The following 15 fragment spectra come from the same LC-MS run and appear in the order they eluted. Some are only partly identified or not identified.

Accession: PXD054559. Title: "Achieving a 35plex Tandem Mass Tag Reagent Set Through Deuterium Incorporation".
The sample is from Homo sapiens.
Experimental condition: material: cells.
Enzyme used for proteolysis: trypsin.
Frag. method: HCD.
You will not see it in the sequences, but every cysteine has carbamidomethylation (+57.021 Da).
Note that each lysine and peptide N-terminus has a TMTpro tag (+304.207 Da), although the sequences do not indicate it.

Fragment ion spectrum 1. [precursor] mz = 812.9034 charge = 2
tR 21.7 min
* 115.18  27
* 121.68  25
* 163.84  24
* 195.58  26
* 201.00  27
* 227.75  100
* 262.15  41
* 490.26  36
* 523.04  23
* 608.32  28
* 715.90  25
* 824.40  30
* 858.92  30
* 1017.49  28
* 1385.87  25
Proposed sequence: TSDSEVPDVESR 90%
Chemical formula: C60[13C]7H110N16[15N]2O28 | Monoisotopic mass: 1623.7912 Da | Precursor mass error: +0.6 ppm | Cleavages seen: 4 of 11 | Source protein: Protein phosphatase 1 regulatory subunit 21 (PPP1R21, Q6ZMI0)
Identified fragments: 262.15 -> y2; 490.26 -> y4; 824.40 -> b5; 608.32 -> b3; 1017.49 -> y9

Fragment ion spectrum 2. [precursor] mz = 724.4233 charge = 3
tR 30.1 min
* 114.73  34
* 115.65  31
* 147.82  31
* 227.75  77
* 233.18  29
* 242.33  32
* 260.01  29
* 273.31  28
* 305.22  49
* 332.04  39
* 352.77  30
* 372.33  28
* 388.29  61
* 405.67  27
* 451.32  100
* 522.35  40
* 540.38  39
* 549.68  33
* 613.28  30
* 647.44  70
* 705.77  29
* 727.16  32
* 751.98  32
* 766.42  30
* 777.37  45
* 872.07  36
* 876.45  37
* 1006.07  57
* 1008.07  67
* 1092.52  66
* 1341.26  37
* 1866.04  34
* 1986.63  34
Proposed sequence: DGNGEVTDKPVK 90%
Chemical formula: C76[13C]21H162N18[15N]6O30 | Monoisotopic mass: 2170.2415 Da | Precursor mass error: +3.0 ppm | Cleavages seen: 5 of 11 | Source protein: Desmoglein-2 (DSG2, Q14126)
Identified fragments: 451.32 -> y1; 647.44 -> y3; 1092.52 -> b8; 305.22 -> cleaved tag; 777.37 -> b5; 540.38 -> y4++; 876.45 -> b6

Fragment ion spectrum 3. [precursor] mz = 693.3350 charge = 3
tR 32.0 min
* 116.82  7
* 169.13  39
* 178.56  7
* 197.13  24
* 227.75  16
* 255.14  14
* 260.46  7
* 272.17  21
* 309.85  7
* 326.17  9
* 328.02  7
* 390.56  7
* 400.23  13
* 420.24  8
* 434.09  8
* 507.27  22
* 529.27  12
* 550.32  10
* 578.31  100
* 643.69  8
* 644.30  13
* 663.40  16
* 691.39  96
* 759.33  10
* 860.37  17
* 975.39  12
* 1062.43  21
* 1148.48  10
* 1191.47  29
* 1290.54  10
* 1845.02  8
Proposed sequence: DSAIPVESDTDDEGAPR 99%
Chemical formula: C79[13C]7H137N21[15N]2O36 | Monoisotopic mass: 2076.9772 Da | Precursor mass error: +2.9 ppm | Cleavages seen: 14 of 16 | Source protein: 60S ribosomal export protein NMD3 (NMD3, Q96D46)
Identified fragments: 578.31 -> b3; 691.39 -> b4; 169.13 -> int PV-CO; 1191.47 -> y11; 197.13 -> int PV; 507.27 -> b2; 272.17 -> y2; 1062.43 -> y10; 860.37 -> y8; 663.40 -> a4; 255.14 -> y2-NH3; 400.23 -> y4; 644.30 -> y6; 529.27 -> y5; 975.39 -> y9; 1290.54 -> y12; 550.32 -> a3; 759.33 -> y7; 326.17 -> int PVE; 420.24 -> b1

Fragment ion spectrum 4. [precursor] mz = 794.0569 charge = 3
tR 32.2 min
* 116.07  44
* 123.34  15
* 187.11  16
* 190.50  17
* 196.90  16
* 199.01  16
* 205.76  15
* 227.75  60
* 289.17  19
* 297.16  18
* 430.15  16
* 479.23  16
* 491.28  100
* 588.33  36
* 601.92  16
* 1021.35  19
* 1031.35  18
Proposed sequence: ADPPPEESQAPQAQTAAAEAP 60%
Identified fragments: 491.28 -> b2; 116.07 -> y1; 588.33 -> b3; 297.16 -> int QAP; 187.11 -> y2

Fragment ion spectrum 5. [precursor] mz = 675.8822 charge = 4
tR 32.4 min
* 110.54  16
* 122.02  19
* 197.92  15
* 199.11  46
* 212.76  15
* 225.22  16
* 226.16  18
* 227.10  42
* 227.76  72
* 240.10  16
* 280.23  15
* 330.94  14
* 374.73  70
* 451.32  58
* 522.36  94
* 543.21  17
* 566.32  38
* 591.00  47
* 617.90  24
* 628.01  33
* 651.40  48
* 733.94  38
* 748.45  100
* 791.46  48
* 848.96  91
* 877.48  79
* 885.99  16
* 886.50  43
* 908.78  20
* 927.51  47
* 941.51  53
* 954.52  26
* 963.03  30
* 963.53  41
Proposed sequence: RPLRPQVVTDDDGQAPEAK 99%
Chemical formula: C104[13C]14H196N30[15N]4O37 | Monoisotopic mass: 2699.4852 Da | Precursor mass error: +5.4 ppm | Cleavages seen: 9 of 18 | Source protein: Adipocyte plasma membrane-associated protein (APMAP, Q9HDC9)
Identified fragments: 748.45 -> y4; 522.36 -> y2; 848.96 -> b12++; 877.48 -> b13++; 374.73 -> y4++; 451.32 -> y1; 941.51 -> b14++; 791.46 -> b11++; 651.40 -> y3; 199.11 -> int PE-CO; 227.10 -> int PE; 566.32 -> b12+++; 733.94 -> b10++; 628.01 -> b14+++; 226.16 -> y1++

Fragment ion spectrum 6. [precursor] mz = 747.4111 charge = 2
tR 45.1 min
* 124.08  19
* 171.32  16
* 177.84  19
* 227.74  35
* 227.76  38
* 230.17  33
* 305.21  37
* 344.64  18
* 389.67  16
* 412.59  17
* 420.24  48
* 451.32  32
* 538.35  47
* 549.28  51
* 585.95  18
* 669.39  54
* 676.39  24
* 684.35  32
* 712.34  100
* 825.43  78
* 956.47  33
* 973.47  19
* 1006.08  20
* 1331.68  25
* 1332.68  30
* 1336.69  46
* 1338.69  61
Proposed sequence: DEYIMSK 99%
Chemical formula: C54[13C]14H110N10[15N]4O20S | Monoisotopic mass: 1492.8093 Da | Precursor mass error: -1.1 ppm | Cleavages seen: 6 of 6 | Source protein: Serine/threonine-protein kinase Chk2 (CHEK2, O96017)
Identified fragments: 712.34 -> b3; 825.43 -> b4; 669.39 -> y3; 549.28 -> b2; 420.24 -> b1; 538.35 -> y2; 305.21 -> cleaved tag; 956.47 -> b5; 684.35 -> a3; 451.32 -> y1

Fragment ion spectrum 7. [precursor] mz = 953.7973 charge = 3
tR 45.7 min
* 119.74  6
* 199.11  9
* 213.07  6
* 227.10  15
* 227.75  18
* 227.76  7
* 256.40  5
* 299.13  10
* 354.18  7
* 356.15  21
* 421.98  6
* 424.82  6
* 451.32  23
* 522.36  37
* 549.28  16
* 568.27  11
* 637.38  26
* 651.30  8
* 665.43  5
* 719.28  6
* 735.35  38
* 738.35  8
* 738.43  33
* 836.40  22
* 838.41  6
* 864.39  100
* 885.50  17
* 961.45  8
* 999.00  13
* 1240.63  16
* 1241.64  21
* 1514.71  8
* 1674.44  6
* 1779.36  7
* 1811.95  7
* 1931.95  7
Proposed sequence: EDGEEPPGTSQTSPEEFTDAK 99%
Chemical formula: C109[13C]14H189N25[15N]4O48 | Monoisotopic mass: 2858.3591 Da | Precursor mass error: +3.8 ppm | Cleavages seen: 10 of 20 | Source protein: U3 small nucleolar RNA-associated protein 25 homolog (UTP25, Q68CQ4)
Identified fragments: 864.39 -> b5; 735.35 -> b4; 522.36 -> y2; 738.43 -> y4; 637.38 -> y3; 451.32 -> y1; 836.40 -> a5; 356.15 -> int EEP; 1241.64 -> y8 isotope; 885.50 -> y5; 549.28 -> b2; 1240.63 -> y8; 227.10 -> int EP; 568.27 -> int PPGTSQ; 199.11 -> int EP-CO; 961.45 -> b6; 1514.71 -> b12-H2O

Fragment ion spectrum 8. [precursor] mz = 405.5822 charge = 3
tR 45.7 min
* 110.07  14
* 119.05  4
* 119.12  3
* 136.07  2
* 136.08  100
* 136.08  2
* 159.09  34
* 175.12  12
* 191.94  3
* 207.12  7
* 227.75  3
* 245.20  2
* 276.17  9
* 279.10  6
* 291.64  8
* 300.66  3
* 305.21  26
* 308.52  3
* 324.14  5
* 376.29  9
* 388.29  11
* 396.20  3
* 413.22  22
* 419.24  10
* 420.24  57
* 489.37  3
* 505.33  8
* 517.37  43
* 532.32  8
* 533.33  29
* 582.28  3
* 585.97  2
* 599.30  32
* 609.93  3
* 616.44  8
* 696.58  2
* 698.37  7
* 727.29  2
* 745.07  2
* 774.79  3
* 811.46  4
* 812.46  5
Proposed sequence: VLVWHTR 99%
Chemical formula: C51[13C]7H92N14[15N]2O12 | Monoisotopic mass: 1213.7256 Da | Precursor mass error: -0.7 ppm | Cleavages seen: 6 of 6
Identified fragments: 517.37 -> b2; 159.09 -> immonium W; 599.30 -> y4; 305.21 -> cleaved tag; 413.22 -> y3; 110.07 -> immonium H; 175.12 -> y1; 276.17 -> y2; 376.29 -> a1; 291.64 -> y4-NH3++; 616.44 -> b3; 207.12 -> y3++; 698.37 -> y5; 324.14 -> int WH; 811.46 -> y6; 396.20 -> y3-NH3; 582.28 -> y4-NH3; 489.37 -> a2

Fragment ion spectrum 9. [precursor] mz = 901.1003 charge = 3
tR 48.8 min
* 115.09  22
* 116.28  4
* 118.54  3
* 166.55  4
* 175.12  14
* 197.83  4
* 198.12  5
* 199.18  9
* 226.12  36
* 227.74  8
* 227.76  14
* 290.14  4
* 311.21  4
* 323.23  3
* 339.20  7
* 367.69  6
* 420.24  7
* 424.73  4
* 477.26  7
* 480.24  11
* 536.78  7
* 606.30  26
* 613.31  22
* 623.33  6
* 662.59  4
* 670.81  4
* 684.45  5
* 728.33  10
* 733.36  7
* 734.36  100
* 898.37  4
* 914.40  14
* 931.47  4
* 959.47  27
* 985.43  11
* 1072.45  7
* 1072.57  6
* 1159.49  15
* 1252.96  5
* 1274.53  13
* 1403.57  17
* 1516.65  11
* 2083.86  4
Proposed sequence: DGEQPQILLEDSSAGEDSVHDR 99%
Chemical formula: C105[13C]7H178N30[15N]2O45 | Monoisotopic mass: 2700.2799 Da | Precursor mass error: -0.3 ppm | Cleavages seen: 15 of 21 | Source protein: Ubiquitin carboxyl-terminal hydrolase 47 (USP47, Q96K76)
Identified fragments: 734.36 -> b4; 226.12 -> int QP; 959.47 -> b6; 606.30 -> b3; 613.31 -> y5; 1403.57 -> y13; 1159.49 -> y11; 175.12 -> y1; 914.40 -> y8; 1274.53 -> y12; 1516.65 -> y14; 985.43 -> y9; 728.33 -> y6; 477.26 -> b2; 339.20 -> int PQI; 420.24 -> b1; 198.12 -> int QP-CO; 290.14 -> y2

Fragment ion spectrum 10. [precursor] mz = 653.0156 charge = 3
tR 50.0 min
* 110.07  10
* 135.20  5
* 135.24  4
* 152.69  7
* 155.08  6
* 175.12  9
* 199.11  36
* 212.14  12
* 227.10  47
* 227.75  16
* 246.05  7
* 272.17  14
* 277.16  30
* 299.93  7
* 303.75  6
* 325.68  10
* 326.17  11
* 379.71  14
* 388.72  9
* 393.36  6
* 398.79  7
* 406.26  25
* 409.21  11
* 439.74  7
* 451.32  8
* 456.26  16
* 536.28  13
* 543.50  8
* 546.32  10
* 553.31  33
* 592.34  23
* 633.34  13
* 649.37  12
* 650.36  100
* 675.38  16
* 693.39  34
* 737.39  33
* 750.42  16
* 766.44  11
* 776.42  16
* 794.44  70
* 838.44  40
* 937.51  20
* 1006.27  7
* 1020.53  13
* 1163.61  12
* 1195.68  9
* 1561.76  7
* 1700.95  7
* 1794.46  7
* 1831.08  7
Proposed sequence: TWTTPEVTSPPPSPR 99%
Chemical formula: C82[13C]7H138N20[15N]2O27 | Monoisotopic mass: 1956.0277 Da | Precursor mass error: -1.4 ppm | Cleavages seen: 12 of 14 | Source protein: Rab9 effector protein with kelch motifs (RABEPK, Q7Z6M1)
Identified fragments: 650.36 -> y6; 794.44 -> b4; 227.10 -> int PE; 838.44 -> y8; 199.11 -> int TP; 693.39 -> b3; 737.39 -> y7; 553.31 -> y5; 277.16 -> y5++; 406.26 -> b1; 592.34 -> b2; 937.51 -> y9; 776.42 -> b4-H2O; 675.38 -> b3-H2O; 456.26 -> y4; 272.17 -> y2; 1020.53 -> b6; 633.34 -> y6-NH3; 536.28 -> y5-NH3; 1163.61 -> y11; 326.17 -> int PEV; 766.44 -> a4; 325.68 -> y6++; 175.12 -> y1

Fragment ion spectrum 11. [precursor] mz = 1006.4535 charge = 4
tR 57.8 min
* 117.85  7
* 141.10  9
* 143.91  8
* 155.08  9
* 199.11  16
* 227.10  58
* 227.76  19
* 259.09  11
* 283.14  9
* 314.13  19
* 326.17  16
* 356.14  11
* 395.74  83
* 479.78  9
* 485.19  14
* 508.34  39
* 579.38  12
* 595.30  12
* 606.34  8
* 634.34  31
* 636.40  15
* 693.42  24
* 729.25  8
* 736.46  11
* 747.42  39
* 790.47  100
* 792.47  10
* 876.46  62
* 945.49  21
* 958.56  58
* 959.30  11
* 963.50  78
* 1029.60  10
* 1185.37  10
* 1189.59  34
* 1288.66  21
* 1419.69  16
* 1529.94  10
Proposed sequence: EAELESPEVMPEEEDEDDEDGGEEAPAPGGAGK 90%
Chemical formula: C154[13C]14H258N36[15N]4O71S | Monoisotopic mass: 4021.7879 Da | Precursor mass error: -0.8 ppm | Cleavages seen: 14 of 32 | Source protein: SURP and G-patch domain-containing protein 2 (SUGP2, Q8IX01)
Identified fragments: 790.47 -> y6; 395.74 -> y6++; 963.50 -> b6; 876.46 -> b5; 958.56 -> y8; 227.10 -> int PE; 747.42 -> b4; 508.34 -> y2; 1189.59 -> b8; 634.34 -> b3; 693.42 -> y5; 1288.66 -> b9; 945.49 -> b6-H2O; 314.13 -> int ESP; 199.11 -> int PE-CO; 1419.69 -> b10; 326.17 -> int PEV; 636.40 -> y4; 485.19 -> int PEEE; 579.38 -> y3; 356.14 -> int PEE; 259.09 -> int EE; 1029.60 -> y9; 155.08 -> int PG; 479.78 -> y8++; 283.14 -> int APGG; 606.34 -> a3

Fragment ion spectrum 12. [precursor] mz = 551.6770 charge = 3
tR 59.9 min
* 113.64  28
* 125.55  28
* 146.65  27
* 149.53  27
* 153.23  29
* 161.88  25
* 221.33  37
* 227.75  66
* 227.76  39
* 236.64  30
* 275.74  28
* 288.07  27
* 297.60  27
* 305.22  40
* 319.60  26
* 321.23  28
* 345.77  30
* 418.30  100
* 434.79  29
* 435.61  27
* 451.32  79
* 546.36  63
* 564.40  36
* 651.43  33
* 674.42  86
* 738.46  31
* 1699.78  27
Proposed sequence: LQQLQSSIK 99%
Chemical formula: C61[13C]14H131N15[15N]4O21 | Monoisotopic mass: 1652.0118 Da | Precursor mass error: -1.6 ppm | Cleavages seen: 7 of 8 | Source protein: Sodium channel and clathrin linker 1 (SCLT1, Q96NL6)
Identified fragments: 418.30 -> b1; 674.42 -> b3; 451.32 -> y1; 546.36 -> b2; 305.22 -> cleaved tag; 564.40 -> y2; 651.43 -> y3; 738.46 -> y4

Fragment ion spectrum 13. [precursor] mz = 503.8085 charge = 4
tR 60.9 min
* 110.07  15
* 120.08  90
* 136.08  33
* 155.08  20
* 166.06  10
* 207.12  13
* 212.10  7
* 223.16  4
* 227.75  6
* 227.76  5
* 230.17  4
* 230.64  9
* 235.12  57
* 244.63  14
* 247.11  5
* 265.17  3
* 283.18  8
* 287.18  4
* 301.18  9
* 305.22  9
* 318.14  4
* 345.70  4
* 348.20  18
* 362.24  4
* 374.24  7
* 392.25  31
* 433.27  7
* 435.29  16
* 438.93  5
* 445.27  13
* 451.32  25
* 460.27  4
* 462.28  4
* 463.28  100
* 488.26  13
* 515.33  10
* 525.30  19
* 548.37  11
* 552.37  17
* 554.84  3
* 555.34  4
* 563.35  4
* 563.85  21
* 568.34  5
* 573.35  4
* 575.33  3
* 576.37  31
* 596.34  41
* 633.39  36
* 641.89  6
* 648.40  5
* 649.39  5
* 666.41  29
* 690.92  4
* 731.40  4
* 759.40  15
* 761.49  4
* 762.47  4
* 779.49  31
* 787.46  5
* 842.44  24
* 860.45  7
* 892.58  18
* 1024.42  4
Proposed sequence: SALGPGVPHIINTK 99%
Chemical formula: C79[13C]14H156N20[15N]4O24 | Monoisotopic mass: 2011.2075 Da | Precursor mass error: -1.3 ppm | Cleavages seen: 13 of 13 | Source protein: DNA-directed RNA polymerase I subunit RPA49 (POLR1E, Q9GZS1)
Identified fragments: 463.28 -> b2; 235.12 -> int PH; 633.39 -> b4; 576.37 -> b3; 392.25 -> b1; 779.49 -> y4; 666.41 -> y3; 451.32 -> y1; 563.85 -> y7++; 155.08 -> int GP; 892.58 -> y5; 348.20 -> int PHI; 552.37 -> y2; 435.29 -> a2; 110.07 -> immonium H; 488.26 -> int PGVPH; 445.27 -> b2-H2O; 207.12 -> int PH-CO; 548.37 -> a3; 515.33 -> y6++; 305.22 -> cleaved tag; 212.10 -> int GPG; 641.89 -> y9++; 649.39 -> y3-NH3; 648.40 -> y3-H2O; 787.46 -> b6; 555.34 -> y7-NH3++; 761.49 -> y4-H2O; 762.47 -> y4-NH3; 575.33 -> int PHIIN; 554.84 -> y7-H2O++

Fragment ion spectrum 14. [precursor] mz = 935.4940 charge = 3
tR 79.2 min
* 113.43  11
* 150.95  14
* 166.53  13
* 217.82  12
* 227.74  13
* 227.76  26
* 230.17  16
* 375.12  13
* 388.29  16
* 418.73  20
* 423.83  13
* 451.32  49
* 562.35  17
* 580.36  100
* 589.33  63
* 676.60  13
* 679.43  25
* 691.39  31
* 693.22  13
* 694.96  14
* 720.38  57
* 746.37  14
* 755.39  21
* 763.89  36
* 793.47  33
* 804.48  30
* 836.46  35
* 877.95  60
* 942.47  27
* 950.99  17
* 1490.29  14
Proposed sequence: YRPDLIDFDSLDEQNVEK 99%
Chemical formula: C112[13C]14H196N26[15N]4O41 | Monoisotopic mass: 2803.4525 Da | Precursor mass error: +2.7 ppm | Cleavages seen: 10 of 17 | Source protein: [F-actin]-monooxygenase MICAL3 (MICAL3, Q7RTP6)
Identified fragments: 580.36 -> y2; 589.33 -> b7++; 877.95 -> b12++; 720.38 -> b9++; 451.32 -> y1; 763.89 -> b10++; 836.46 -> b4; 793.47 -> y4; 942.47 -> b13++; 679.43 -> y3; 755.39 -> b10-NH3++; 418.73 -> b4++; 562.35 -> y2-H2O

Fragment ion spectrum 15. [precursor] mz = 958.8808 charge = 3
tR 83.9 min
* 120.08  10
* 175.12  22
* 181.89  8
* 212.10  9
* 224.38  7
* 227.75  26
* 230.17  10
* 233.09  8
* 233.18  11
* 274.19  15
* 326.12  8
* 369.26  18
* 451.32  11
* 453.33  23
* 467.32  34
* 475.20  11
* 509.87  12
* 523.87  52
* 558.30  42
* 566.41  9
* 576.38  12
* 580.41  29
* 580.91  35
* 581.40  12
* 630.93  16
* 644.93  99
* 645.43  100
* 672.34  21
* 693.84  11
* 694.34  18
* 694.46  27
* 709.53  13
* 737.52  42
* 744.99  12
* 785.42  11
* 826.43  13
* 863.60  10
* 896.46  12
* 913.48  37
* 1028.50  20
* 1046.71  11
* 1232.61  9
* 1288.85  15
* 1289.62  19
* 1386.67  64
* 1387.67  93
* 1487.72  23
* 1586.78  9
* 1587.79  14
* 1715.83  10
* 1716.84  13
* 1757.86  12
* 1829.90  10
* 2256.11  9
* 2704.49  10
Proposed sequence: KPVILEVTPGGFDQINPATNR 99%
Chemical formula: C117[13C]14H214N30[15N]4O37 | Monoisotopic mass: 2873.6260 Da | Precursor mass error: -1.9 ppm | Cleavages seen: 15 of 20 | Source protein: DnaJ homolog subfamily C member 13 (DNAJC13, O75165)
Identified fragments: 645.43 -> b6++ isotope; 644.93 -> b6++; 1387.67 -> y13 isotope; 1386.67 -> y13; 523.87 -> b4++; 558.30 -> y5; 737.52 -> b1; 913.48 -> y8; 580.91 -> b5++ isotope; 467.32 -> b3++; 580.41 -> b5++; 694.46 -> b7++; 1487.72 -> y14; 175.12 -> y1; 672.34 -> y6; 1028.50 -> y9; 1289.62 -> y12; 369.26 -> b1++; 1288.85 -> b6; 1587.79 -> y15 isotope; 709.53 -> a1; 1716.84 -> y16 isotope; 744.99 -> b8++; 896.46 -> y8-NH3; 785.42 -> y7; 693.84 -> y13++; 1046.71 -> b4; 1715.83 -> y16; 120.08 -> immonium F; 1586.78 -> y15; 1232.61 -> y11; 212.10 -> int NP